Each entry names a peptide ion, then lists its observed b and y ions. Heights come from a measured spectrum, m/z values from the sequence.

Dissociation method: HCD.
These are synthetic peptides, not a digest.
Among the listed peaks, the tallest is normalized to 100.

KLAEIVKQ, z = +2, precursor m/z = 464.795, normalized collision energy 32
> 800.4876[33] y7
> 687.4036[86] y6
> 616.3665[14] y5
> 555.3501[95] b5
> 487.3239[33] y4
> 442.2660[52] b4
> 374.2398[67] y3
> 313.2234[14] b3
> 275.1714[10] y2
> 242.1863[100] b2
> 147.0764[10] y1

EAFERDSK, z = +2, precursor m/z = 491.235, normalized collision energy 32
> 852.4210[20] y7
> 835.3581[17] b7
> 781.3839[73] y6
> 748.3260[67] b6
> 634.3155[25] y5
> 633.2991[3] b5
> 505.2729[14] y4
> 426.7141[16] y7^2
> 391.1956[16] y6^2
> 349.1718[3] y3
> 234.1448[100] y2
> 201.0870[18] b2
> 147.1128[46] y1

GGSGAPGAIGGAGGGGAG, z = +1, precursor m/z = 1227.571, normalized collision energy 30
> 1152.5392[11] b17
> 1081.5021[14] b16
> 1024.4806[19] b15
> 967.4592[12] b14
> 910.4377[11] b13
> 898.4377[35] y13
> 853.4163[34] b12
> 782.3792[23] b11
> 725.3577[31] b10
> 673.3264[26] y10
> 668.3362[75] b9
> 560.2423[100] y9
> 555.2521[31] b8
> 503.2209[27] y8
> 484.2150[5] b7
> 446.1994[19] y7
> 427.1936[4] b6
> 375.1623[16] y6
> 330.1408[20] b5
> 318.1408[9] y5

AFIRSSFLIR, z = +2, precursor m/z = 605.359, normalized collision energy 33
> 1035.5986[37] b9
> 922.5145[56] b8
> 809.4304[24] b7
> 722.4196[47] y6
> 662.3621[4] b6
> 635.3875[14] y5
> 575.3300[5] b5
> 569.8402[3] y9^2
> 548.3555[3] y4
> 496.3060[9] y8^2
> 488.2980[16] b4
> 461.7609[3] b8^2
> 439.7640[5] y7^2
> 405.2189[3] b7^2
> 401.2871[2] y3
> 332.1969[4] b3
> 288.2030[7] y2
> 219.1128[31] b2
> 175.1190[100] y1

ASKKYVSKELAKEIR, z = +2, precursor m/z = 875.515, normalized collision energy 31
> 1575.9105[4] b14
> 1463.8580[22] y12
> 1462.8264[9] b13
> 1335.7631[88] y11
> 1333.7838[3] b12
> 1205.6888[3] b11
> 1172.6997[73] y10
> 1134.6517[6] b10
> 1073.6313[100] y9
> 1021.5677[7] b9
> 986.5993[25] y8
> 892.5251[10] b8
> 858.5043[40] y7
> 839.9962[12] y14^2
> 796.4802[32] y13^2
> 788.4589[2] b14^2
> 764.4301[12] b7
> 732.4327[53] y12^2
> 729.4617[24] y6
> 677.3981[38] b6
> 668.3852[10] y11^2
> 616.3777[13] y5
> 586.8535[2] y10^2
> 578.3297[37] b5
> 545.3406[11] y4
> 417.2456[8] y3
> 415.2664[30] b4
> 288.2030[42] y2
> 287.1714[11] b3
> 175.1190[14] y1

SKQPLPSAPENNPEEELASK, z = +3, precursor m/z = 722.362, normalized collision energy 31
> 1611.7496[1] y15
> 1514.6969[2] y14
> 1427.6649[1] y13
> 1356.6278[15] y12
> 1263.6328[7] b12
> 1259.5750[6] y11
> 1149.5898[5] b11
> 1130.5323[14] y10
> 1039.5237[3] y19^2
> 1035.5470[6] b10
> 1016.4895[12] y9
> 975.4762[2] y18^2
> 966.4709[1] b18^2
> 911.4469[3] y17^2
> 902.4465[100] y8
> 862.9205[1] y16^2
> 809.4516[38] b8
> 806.3785[33] y15^2
> 805.3938[15] y7
> 714.3361[10] y13^2
> 678.8175[55] y12^2
> 676.3512[20] y6
> 651.3824[2] b6
> 632.3200[4] b12^2
> 575.2986[2] b11^2
> 554.3297[43] b5
> 547.3086[12] y5
> 508.7484[3] y9^2
> 453.7558[2] b9^2
> 451.7269[63] y8^2
> 441.2456[4] b4
> 418.2660[16] y4
> 344.1928[33] b3
> 305.1819[19] y3
> 234.1448[23] y2
> 216.1343[32] b2
> 147.1128[9] y1

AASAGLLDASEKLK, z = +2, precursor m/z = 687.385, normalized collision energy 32
> 1231.6892[18] y12
> 1227.6580[4] b13
> 1144.6572[18] y11
> 1073.6201[71] y10
> 1016.5986[24] y9
> 903.5146[100] y8
> 790.4305[71] y7
> 699.3672[3] b8
> 675.4036[35] y6
> 651.8668[11] y13^2
> 616.3483[38] y12^2
> 604.3665[14] y5
> 584.3402[2] b7
> 572.8323[17] y11^2
> 537.3137[20] y10^2
> 517.3344[6] y4
> 508.8029[4] y9^2
> 471.2562[12] b6
> 452.2609[5] y8^2
> 388.2918[12] y3
> 358.1721[15] b5
> 301.1506[3] b4
> 260.1969[8] y2
> 230.1135[23] b3
> 147.1128[10] y1
> 143.0815[20] b2

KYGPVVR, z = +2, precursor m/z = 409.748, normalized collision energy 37
> 690.3933[86] y6
> 527.3300[100] y5
> 470.3085[17] y4
> 373.2558[4] y3
> 292.1656[3] b2
> 274.1874[6] y2
> 264.1686[2] y5^2
> 235.6579[3] y4^2
> 175.1190[44] y1